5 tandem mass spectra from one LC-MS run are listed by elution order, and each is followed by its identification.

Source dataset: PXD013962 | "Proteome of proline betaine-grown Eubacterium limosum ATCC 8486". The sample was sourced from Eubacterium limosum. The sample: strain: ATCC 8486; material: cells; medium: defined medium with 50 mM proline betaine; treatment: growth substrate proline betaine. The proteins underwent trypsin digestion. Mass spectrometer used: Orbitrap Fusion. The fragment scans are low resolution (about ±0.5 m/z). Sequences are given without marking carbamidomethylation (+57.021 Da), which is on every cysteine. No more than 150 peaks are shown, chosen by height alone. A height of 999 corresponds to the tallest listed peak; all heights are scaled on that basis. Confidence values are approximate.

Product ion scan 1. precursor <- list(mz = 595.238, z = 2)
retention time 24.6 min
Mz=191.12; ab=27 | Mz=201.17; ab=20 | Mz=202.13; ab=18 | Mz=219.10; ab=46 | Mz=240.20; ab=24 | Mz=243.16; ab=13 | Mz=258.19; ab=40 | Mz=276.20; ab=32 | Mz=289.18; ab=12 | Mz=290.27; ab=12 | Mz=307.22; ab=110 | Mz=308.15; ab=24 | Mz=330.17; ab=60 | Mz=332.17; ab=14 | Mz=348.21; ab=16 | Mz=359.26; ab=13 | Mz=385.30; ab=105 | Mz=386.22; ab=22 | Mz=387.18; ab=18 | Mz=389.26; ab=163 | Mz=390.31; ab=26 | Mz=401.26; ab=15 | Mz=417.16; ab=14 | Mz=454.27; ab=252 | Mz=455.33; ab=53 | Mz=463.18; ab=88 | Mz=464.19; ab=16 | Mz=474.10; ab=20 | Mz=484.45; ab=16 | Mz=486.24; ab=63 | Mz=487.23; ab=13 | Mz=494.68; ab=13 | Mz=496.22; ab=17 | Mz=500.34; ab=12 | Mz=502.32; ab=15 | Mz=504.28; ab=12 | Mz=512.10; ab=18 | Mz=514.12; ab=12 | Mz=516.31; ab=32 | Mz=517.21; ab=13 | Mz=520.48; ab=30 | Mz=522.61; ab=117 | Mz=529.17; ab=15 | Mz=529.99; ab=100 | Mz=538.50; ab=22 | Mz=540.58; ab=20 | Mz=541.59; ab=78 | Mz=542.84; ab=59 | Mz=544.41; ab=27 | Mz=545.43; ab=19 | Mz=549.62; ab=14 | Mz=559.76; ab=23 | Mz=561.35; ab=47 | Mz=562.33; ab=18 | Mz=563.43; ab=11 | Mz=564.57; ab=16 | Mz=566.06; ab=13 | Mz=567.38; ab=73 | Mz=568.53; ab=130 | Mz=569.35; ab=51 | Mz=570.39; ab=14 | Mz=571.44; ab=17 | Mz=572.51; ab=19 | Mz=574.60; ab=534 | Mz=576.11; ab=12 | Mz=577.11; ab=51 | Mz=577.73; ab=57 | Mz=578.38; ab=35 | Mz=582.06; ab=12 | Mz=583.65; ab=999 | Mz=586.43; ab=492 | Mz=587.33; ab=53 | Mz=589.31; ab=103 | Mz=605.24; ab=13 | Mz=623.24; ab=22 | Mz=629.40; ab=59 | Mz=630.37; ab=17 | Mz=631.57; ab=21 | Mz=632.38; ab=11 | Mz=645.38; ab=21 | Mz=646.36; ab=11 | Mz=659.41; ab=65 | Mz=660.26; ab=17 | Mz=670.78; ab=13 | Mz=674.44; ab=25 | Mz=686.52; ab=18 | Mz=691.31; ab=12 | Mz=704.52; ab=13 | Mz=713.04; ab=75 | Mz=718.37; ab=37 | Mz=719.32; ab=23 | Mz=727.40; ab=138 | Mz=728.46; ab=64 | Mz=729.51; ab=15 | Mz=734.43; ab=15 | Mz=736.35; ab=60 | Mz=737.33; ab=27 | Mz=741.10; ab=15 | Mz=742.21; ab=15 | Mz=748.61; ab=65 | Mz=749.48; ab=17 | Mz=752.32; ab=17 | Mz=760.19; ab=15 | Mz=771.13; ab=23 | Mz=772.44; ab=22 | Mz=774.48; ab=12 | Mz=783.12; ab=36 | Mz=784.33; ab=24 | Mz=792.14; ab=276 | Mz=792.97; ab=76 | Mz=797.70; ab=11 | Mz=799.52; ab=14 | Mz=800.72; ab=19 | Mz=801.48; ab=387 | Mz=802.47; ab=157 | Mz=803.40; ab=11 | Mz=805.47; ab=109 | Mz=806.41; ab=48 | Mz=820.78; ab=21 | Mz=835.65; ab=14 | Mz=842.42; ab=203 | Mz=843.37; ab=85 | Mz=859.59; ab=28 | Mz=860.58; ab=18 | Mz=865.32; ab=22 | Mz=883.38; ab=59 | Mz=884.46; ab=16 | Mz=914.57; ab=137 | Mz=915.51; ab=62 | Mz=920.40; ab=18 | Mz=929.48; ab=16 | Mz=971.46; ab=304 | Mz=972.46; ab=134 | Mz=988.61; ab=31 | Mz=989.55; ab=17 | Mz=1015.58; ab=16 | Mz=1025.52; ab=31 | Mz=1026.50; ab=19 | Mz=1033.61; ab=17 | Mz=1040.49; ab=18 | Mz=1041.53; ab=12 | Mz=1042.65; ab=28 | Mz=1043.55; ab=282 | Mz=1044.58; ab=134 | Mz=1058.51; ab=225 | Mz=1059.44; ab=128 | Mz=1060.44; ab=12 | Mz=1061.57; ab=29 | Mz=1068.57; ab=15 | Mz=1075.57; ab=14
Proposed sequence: MSEDCIFCK (99%)
Chemical formula: C48H76N12O17S3 | Cleavages seen: 8 of 8 | Source protein: Histidine triad nucleotide-binding protein (B2M23_12250, A0AAC9QVG4) | Residues: 1-9 | Observed mass: 1188.461 Da | Residues the ladder does not order: none
Identified fragments:
- 191.12: a2
- 219.10: b2
- 307.22: y2
- 330.17: b3-H2O
- 454.27: y3
- 455.33: y3 13C
- 463.18: b4
- 464.19: b4 13C
- 486.24: y7(2+)
- 529.99: y8(2+)
- 567.38: y4
- 586.43: p-H2O(2+)
- 623.24: b5
- 718.37: b6-H2O
- 727.40: y5
- 728.46: y5 13C
- 736.35: b6
- 737.33: b6 13C
- 842.42: y6
- 843.37: y6 13C
- 865.32: b7-H2O
- 883.38: b7
- 884.46: b7 13C
- 971.46: y7
- 972.46: y7 13C
- 1043.55: b8
- 1044.58: b8 13C
- 1058.51: y8
- 1059.44: y8 13C

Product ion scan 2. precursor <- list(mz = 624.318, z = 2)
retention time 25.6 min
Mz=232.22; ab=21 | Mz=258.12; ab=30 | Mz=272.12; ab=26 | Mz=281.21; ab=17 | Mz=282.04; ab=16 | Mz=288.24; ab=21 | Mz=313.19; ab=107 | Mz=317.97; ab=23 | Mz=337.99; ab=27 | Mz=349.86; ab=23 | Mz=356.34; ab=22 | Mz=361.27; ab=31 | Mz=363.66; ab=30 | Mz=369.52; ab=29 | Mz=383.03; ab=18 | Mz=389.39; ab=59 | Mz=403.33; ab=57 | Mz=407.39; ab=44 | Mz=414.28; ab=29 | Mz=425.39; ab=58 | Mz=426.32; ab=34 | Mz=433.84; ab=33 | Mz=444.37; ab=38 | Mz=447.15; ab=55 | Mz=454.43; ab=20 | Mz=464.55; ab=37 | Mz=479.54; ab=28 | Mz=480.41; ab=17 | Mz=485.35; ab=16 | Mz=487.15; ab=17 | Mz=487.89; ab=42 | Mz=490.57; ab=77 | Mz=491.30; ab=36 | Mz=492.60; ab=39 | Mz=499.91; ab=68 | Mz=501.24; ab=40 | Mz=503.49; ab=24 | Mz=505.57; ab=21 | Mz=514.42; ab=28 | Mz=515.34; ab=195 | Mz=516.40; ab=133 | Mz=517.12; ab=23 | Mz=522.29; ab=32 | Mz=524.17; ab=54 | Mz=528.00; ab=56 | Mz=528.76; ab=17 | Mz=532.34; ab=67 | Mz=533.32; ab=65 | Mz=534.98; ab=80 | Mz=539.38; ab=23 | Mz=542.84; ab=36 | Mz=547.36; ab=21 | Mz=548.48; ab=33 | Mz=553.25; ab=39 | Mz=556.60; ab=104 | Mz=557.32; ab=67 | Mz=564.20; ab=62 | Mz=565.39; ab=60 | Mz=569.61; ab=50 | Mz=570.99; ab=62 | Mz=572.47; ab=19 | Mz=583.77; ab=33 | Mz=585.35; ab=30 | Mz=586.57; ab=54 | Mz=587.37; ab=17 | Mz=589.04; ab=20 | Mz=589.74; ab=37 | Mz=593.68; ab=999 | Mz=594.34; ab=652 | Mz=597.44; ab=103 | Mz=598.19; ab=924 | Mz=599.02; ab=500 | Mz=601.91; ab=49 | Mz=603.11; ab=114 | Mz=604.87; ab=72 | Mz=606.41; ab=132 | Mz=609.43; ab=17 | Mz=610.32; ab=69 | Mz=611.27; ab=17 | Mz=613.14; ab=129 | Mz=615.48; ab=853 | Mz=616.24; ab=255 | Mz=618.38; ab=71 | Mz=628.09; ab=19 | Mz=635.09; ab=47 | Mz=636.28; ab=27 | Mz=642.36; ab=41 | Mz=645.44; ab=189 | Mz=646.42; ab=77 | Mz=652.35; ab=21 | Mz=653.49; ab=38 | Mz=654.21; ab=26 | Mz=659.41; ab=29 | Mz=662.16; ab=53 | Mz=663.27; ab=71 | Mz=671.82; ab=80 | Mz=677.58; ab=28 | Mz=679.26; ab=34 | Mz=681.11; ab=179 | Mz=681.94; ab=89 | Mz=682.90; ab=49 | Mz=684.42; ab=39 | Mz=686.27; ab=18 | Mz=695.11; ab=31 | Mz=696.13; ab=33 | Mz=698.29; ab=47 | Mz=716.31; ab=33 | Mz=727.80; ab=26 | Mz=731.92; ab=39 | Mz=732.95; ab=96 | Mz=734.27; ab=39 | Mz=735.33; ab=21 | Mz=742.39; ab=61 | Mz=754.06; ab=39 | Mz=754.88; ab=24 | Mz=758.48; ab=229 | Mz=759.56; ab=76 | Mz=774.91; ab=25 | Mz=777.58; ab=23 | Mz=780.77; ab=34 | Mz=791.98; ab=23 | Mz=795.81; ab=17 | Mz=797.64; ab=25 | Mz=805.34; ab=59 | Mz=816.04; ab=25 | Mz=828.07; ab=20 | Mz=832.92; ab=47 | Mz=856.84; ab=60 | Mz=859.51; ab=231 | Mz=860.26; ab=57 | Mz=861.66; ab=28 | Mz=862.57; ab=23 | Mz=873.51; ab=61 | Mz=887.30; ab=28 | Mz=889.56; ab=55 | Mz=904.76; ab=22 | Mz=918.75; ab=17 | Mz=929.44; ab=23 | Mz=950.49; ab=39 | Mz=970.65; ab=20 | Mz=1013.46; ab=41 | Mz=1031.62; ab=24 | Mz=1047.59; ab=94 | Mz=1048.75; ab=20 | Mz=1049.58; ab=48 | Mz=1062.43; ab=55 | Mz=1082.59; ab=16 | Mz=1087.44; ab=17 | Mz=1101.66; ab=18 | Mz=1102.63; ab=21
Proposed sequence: AEGMTIIENAAK (99%)
Chemical formula: C52H90N14O19S | Cleavages seen: 7 of 11 | Source protein: UDP-N-acetylglucosamine 1-carboxyvinyltransferase (murA, A0AAC9QS47) | Residues: 178-189 | Observed mass: 1246.621 Da | Residues the ladder does not order: A1-E2, N9-K12
Identified fragments:
- 258.12: b3
- 403.33: y4
- 515.34: y5-NH3 or y10-H2O(2+)
- 532.34: y5
- 585.35: b6-H2O
- 615.48: p-H2O(2+)
- 645.44: y6
- 646.42: y6 13C
- 716.31: b7
- 758.48: y7
- 759.56: y7 13C
- 859.51: y8
- 1013.46: b10-NH3
- 1047.59: y10
- 1048.75: y10 13C

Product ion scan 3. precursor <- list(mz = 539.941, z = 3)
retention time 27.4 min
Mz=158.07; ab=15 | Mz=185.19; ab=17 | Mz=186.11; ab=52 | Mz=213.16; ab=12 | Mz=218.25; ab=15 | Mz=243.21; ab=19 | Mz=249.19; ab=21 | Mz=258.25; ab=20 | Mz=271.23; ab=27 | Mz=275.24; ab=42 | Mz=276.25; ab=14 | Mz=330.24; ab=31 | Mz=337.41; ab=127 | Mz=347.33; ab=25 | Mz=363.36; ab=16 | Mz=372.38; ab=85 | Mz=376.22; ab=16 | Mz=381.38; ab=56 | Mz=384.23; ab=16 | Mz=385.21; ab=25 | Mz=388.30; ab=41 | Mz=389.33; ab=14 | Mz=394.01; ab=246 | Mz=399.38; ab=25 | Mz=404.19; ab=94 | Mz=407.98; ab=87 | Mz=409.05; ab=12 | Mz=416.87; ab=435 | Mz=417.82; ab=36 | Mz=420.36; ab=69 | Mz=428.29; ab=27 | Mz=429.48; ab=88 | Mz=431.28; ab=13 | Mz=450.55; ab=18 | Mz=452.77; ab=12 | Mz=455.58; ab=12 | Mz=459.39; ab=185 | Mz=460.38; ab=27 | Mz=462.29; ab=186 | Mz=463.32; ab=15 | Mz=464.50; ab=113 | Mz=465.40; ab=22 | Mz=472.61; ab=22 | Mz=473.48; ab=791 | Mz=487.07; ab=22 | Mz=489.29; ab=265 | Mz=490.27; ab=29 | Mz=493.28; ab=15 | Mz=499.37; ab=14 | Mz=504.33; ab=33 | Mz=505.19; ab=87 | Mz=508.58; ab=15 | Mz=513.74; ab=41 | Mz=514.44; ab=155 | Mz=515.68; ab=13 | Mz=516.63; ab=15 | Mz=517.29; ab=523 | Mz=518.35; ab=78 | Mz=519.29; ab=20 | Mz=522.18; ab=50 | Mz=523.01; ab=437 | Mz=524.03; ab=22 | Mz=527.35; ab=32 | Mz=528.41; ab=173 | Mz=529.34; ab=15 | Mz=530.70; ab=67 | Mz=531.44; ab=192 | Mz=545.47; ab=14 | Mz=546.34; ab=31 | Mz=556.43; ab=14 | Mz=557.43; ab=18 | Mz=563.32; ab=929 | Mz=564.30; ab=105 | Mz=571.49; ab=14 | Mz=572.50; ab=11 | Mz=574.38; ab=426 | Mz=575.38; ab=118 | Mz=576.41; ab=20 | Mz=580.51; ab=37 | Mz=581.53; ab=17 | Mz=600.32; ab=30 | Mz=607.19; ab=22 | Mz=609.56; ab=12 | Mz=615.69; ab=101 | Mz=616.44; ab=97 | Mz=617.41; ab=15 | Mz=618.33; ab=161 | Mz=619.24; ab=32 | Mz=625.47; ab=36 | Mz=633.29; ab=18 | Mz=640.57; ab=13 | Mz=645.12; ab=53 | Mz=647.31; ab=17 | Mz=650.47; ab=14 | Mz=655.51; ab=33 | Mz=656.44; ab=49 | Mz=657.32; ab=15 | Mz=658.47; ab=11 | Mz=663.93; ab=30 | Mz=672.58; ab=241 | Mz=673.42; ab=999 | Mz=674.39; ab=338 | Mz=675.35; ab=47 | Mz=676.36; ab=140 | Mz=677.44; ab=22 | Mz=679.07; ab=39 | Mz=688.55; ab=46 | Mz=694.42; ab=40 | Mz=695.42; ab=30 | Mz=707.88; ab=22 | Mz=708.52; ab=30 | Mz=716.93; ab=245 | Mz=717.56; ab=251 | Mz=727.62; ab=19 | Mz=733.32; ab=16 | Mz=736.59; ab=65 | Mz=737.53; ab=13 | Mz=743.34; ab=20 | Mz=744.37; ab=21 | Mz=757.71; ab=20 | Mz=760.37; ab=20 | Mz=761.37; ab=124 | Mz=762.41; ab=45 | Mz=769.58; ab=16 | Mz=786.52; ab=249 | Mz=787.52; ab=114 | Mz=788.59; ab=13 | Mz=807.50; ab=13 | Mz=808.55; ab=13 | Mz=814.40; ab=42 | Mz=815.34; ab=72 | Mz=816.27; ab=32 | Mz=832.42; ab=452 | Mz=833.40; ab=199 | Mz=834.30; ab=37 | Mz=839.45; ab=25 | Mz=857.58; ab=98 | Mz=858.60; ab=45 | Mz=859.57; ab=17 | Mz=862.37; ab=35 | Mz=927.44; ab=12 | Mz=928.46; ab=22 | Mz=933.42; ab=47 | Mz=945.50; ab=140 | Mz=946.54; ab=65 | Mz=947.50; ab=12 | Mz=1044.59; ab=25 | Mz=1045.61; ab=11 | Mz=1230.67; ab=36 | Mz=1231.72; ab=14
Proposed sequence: NAGSTDSQAIVDALQK (99%)
Chemical formula: C66H112N20O27 | Cleavages seen: 11 of 15 | Observed mass: 1616.801 Da | Residues the ladder does not order: N1-A2, T5-D6, S7-Q8, Q15-K16
Identified fragments:
- 186.11: b2
- 275.24: y2
- 330.24: b4
- 337.41: y6(2+)
- 372.38: b8-H2O(2+)
- 388.30: y3
- 389.33: y3 13C
- 394.01: y7(2+)
- 407.98: b9-H2O(2+)
- 416.87: b9(2+)
- 429.48: y8(2+)
- 459.39: y4
- 460.38: y4 13C
- 464.50: b10-H2O(2+)
- 473.48: b10(2+)
- 523.01: b11(2+)
- 546.34: b6
- 574.38: y5
- 575.38: y5 13C
- 615.69: b13(2+)
- 656.44: y6-NH3
- 657.32: y6-NH3 13C
- 672.58: b14(2+)
- 673.42: y6
- 674.39: y6 13C
- 688.55: y13(2+)
- 716.93: y14(2+)
- 761.37: b8
- 762.41: b8 13C
- 786.52: y7
- 787.52: y7 13C
- 814.40: b9-H2O
- 832.42: b9
- 833.40: b9 13C
- 857.58: y8
- 858.60: y8 13C
- 928.46: b10-NH3
- 945.50: b10
- 946.54: b10 13C
- 1044.59: b11
- 1045.61: b11 13C
- 1230.67: b13
- 1231.72: b13 13C

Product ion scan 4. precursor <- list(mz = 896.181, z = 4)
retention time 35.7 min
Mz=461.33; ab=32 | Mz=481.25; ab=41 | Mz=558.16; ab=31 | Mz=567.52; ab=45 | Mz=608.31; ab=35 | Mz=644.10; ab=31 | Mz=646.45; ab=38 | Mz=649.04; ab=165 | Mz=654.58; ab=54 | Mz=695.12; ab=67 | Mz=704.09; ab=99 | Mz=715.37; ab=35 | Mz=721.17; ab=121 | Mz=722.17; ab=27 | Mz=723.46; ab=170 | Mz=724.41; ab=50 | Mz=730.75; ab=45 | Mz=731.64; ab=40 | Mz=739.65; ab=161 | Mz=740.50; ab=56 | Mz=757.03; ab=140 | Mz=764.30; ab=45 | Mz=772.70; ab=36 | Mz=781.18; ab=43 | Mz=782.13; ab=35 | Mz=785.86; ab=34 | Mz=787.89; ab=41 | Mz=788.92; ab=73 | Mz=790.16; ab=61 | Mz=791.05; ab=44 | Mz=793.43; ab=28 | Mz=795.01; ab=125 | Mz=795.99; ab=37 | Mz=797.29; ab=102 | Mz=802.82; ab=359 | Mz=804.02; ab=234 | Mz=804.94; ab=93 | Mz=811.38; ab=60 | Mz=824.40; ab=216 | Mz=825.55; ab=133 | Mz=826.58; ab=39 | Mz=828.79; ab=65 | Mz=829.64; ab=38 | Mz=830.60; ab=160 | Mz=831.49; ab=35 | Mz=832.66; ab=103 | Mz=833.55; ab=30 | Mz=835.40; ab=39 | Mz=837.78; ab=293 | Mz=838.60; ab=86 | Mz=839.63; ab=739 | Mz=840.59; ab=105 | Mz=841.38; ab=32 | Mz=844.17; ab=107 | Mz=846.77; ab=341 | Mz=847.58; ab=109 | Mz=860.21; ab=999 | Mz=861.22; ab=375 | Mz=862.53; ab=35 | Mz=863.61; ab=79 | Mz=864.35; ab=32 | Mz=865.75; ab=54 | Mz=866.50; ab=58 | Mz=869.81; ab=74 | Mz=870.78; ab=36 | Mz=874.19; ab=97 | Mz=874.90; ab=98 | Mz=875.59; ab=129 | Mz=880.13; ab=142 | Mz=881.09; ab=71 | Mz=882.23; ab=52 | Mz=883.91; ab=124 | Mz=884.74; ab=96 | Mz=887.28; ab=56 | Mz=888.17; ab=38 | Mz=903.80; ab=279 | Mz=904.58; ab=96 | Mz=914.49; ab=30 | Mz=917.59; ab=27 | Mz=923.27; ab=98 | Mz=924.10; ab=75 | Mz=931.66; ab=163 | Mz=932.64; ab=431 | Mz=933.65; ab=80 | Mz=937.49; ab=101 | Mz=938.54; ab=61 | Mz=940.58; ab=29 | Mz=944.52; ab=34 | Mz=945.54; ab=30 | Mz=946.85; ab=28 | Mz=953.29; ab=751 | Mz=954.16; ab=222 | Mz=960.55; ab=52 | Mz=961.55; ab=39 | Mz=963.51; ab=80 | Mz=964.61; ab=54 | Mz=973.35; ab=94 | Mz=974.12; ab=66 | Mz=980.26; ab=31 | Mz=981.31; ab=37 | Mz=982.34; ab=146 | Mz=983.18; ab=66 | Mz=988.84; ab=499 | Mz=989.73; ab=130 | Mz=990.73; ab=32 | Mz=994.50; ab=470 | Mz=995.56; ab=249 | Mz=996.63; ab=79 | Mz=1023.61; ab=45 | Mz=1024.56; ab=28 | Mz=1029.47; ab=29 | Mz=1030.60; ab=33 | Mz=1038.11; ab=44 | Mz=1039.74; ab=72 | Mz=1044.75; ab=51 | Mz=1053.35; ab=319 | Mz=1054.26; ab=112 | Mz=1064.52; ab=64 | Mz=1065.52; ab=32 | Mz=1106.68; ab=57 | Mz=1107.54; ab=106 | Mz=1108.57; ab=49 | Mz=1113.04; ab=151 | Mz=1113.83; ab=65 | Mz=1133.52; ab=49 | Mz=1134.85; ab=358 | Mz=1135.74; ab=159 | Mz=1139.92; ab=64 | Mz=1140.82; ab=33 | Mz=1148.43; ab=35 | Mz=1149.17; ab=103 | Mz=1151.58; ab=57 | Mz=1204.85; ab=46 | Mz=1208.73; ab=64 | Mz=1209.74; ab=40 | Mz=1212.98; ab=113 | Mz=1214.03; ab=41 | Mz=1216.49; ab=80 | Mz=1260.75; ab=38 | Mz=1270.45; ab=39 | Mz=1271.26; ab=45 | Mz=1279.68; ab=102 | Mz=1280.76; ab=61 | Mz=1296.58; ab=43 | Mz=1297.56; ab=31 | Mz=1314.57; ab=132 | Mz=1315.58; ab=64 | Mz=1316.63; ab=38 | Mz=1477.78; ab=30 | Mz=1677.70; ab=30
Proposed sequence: FVSADEDAQTSYYEAVSDYPLGEITVDKVELK (99%)
Chemical formula: C160H241N35O58 | Cleavages seen: 16 of 31 | Observed mass: 3580.695 Da | Residues the ladder does not order: F1-D7, P20-E23, V26-K32
Identified fragments:
- 721.17: y13(2+)
- 757.03: y20(3+)
- 764.30: b7
- 802.82: y14(2+)
- 830.60: y7
- 831.49: y7 13C
- 835.40: b8
- 839.63: b15(2+)
- 860.21: y15(2+)
- 874.19: y23(3+)
- 880.13: b16-H2O(2+)
- 903.80: y16(2+)
- 931.66: y8
- 932.64: b17(2+)
- 953.29: y17(2+)
- 963.51: b9
- 964.61: b9 13C
- 988.84: y18(2+)
- 1044.75: y9
- 1053.35: y19(2+)
- 1064.52: b10
- 1065.52: b10 13C
- 1134.85: y20(2+)
- 1151.58: b11
- 1314.57: b12
- 1315.58: b12 13C
- 1477.78: b13
- 1677.70: b15

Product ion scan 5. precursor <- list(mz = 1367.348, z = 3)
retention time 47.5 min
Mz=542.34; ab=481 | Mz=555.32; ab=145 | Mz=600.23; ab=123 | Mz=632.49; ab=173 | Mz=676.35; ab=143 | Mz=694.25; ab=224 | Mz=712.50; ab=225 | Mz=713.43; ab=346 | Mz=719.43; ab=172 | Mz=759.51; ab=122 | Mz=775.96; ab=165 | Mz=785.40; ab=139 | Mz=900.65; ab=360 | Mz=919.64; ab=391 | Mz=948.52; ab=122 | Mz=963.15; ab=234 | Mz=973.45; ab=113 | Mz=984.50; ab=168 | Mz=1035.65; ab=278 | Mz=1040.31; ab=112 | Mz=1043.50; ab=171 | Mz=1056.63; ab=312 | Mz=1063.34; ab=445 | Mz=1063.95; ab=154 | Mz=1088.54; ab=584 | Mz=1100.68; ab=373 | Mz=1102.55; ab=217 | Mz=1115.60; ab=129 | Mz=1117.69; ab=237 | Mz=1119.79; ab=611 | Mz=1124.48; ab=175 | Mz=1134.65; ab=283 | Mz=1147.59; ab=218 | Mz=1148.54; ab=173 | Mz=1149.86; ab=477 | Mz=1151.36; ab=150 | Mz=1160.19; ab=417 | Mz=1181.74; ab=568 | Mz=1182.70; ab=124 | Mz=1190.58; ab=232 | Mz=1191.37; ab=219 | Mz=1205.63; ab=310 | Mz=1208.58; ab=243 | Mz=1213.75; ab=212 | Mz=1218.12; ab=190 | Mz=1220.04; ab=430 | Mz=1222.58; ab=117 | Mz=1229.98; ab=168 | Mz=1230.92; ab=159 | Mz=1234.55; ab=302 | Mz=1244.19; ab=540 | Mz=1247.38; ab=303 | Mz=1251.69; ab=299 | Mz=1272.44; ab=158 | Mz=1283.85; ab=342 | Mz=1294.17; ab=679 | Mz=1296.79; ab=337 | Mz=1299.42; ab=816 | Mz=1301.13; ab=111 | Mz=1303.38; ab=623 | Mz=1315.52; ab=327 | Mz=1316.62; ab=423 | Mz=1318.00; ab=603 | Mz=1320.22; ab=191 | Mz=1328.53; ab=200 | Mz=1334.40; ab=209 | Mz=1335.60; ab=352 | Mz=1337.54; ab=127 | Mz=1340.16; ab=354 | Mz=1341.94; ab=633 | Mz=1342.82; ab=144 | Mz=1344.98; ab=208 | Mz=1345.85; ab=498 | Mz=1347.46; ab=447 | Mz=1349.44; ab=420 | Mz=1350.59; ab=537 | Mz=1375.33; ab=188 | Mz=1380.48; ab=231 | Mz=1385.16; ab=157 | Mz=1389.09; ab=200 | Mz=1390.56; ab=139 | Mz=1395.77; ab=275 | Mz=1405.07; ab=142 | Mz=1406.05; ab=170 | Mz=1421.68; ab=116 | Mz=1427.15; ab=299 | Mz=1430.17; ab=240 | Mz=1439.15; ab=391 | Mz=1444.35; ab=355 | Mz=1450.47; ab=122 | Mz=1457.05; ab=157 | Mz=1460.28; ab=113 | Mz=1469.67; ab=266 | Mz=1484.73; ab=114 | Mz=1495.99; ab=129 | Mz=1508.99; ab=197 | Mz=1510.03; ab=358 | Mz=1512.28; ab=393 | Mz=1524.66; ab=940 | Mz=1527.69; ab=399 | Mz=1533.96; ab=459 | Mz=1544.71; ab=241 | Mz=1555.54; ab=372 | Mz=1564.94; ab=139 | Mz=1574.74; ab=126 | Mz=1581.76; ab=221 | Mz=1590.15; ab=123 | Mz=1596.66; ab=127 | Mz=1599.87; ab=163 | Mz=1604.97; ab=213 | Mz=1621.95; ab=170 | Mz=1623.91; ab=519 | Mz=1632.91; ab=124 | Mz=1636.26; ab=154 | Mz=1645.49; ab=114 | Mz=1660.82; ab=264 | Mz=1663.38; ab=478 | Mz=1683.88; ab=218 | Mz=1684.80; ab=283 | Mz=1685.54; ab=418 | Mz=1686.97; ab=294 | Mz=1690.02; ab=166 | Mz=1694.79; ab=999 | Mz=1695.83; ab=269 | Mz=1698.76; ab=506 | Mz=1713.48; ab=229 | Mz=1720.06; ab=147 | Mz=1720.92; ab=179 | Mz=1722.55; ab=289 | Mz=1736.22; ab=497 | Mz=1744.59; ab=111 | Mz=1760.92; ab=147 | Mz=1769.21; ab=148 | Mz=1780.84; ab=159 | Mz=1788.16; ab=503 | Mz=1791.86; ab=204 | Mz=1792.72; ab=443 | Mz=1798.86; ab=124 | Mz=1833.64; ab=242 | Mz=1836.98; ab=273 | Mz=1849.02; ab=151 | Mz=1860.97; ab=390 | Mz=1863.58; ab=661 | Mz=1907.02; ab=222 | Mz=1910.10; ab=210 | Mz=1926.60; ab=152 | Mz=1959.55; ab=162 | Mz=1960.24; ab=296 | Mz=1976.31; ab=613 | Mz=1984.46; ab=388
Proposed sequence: NSINIGLPILECPEAVAAIEAGDEVEVDFDSGVITDVTK (90%)
Chemical formula: C178H287N43O65S | Cleavages seen: 19 of 38 | Observed mass: 4099.022 Da | Residues the ladder does not order: N1-I5, G6-L7, P8-I9, E11-C12, E14-A15, E20-A21, G22-E24, F29-D30, S31-G32, I34-K39
Identified fragments:
- 542.34: b5
- 676.35: y6
- 712.50: b7
- 919.64: y9
- 963.15: y18(2+)
- 1035.65: b10
- 1063.34: y20(2+)
- 1088.54: b21(2+)
- 1119.79: y21(2+)
- 1181.74: y11
- 1182.70: y11 13C
- 1190.58: y23(2+)
- 1296.79: y12
- 1340.16: y26(2+)
- 1389.09: y27(2+)
- 1395.77: y13
- 1524.66: y14
- 1590.15: y30(2+)
- 1621.95: b15
- 1623.91: y15
- 1663.38: b32(2+)
- 1694.79: y32(2+)
- 1720.92: b16
- 1907.02: y18-H2O
- 1976.31: b19